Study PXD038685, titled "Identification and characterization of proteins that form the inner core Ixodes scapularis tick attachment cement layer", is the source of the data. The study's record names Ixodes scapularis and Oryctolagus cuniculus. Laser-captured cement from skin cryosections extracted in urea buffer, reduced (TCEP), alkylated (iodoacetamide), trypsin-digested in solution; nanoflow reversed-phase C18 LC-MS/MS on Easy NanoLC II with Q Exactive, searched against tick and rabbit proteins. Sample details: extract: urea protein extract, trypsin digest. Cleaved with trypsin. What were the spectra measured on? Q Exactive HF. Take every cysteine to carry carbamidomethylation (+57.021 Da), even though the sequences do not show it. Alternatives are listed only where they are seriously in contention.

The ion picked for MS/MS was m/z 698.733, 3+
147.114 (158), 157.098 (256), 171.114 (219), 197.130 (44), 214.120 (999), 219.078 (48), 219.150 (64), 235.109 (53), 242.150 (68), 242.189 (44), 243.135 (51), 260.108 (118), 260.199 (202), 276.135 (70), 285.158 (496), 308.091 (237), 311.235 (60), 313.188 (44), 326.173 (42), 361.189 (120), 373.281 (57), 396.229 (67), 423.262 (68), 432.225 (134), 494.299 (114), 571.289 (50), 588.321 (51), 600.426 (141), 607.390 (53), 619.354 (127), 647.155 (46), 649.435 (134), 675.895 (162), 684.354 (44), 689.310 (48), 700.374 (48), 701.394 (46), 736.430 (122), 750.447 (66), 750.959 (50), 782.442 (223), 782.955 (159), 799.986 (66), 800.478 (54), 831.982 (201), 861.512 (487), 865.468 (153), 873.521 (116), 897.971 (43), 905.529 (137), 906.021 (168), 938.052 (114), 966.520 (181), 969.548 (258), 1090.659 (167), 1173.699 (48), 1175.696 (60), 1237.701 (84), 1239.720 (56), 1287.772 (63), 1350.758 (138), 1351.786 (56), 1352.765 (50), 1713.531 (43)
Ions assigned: 147.114: y1 +K; 260.199: y2 +L; 373.281: y3 +L; 649.435: y5 +LY; 861.512: y7 +PD; 1090.659: y9 +TK; 1237.701: y10 +M[Oxidation]; 619.354: y10^2+; 675.895: y11^2+ +L; 782.442: y13^2+ +NV; 831.982: y14^2+ +V; 905.529: y15^2+ +F; 969.548: y17^2+ +GA; 157.098: b1 +[Carbamyl]-I; 214.120: b2 +G; 285.158: b3 +A; 432.225: b4 +F; 242.189: y2-18; 1173.699: y10-64; 750.447: y13-64^2+; 799.986: y14-64^2+; 873.521: y15-64^2+; 276.135: int. GAF; 313.188: int. VNV; 326.173: int. PDL; 361.189: int. FVN
Rank 1: [Carbamyl]-IGAFVNVLM[Oxidation]TKPDLYLLK
Reliability: probable
Alternatives: none close
Elemental formula: C98H160N22O26S
Calculated mass: 2093.1595 Da
Share of listed intensity explained: 60%
Bonds covered: 13 of 17
Precursor neutral mass: 2093.177 Da
Residues whose order the peaks leave open: N6-V7, T10-K11, P12-D13, L14-Y15